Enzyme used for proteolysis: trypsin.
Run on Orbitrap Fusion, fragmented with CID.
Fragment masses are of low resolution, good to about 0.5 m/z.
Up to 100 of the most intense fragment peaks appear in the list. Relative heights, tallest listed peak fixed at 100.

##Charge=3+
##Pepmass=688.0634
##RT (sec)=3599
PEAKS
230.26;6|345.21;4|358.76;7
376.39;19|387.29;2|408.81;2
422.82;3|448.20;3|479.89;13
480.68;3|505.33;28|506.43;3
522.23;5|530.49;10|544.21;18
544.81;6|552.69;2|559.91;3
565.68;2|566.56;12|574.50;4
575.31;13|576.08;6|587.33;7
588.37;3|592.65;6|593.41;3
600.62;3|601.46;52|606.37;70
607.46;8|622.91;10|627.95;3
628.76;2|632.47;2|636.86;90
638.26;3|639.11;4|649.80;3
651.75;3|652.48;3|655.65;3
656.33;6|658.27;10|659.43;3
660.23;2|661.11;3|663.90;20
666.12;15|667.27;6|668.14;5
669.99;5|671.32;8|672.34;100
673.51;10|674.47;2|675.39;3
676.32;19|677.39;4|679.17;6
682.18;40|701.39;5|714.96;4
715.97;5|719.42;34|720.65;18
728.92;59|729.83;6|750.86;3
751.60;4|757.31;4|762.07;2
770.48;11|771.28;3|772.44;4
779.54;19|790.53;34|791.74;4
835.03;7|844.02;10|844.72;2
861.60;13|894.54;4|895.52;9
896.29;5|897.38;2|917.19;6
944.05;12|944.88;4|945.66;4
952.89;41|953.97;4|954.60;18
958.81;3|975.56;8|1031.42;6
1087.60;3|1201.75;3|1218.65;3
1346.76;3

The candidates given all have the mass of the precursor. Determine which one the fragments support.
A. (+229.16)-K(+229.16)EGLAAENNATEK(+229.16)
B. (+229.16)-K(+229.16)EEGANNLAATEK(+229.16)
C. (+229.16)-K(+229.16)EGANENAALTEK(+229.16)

C, that is, (+229.16)-K(+229.16)EGANENAALTEK(+229.16).

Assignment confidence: confident, 99%
Explained peaks: 376.39 = y1, 479.89 = b5^2+ or y7-17^2+, 505.33 = y2, 506.43 = y2 M+1, 601.46 = b7^2+, 606.37 = y3, 607.46 = y3 M+1, 636.86 = b8^2+, 672.34 = b9^2+, 682.18 = prec-18^3+, 719.42 = y4, 728.92 = b10^2+, 770.48 = b11-18^2+, 779.54 = b11^2+, 790.53 = y5, 844.02 = b12^2+, 861.60 = y6, 975.56 = y7, 1087.60 = b6, 1218.65 = y9, 1346.76 = y11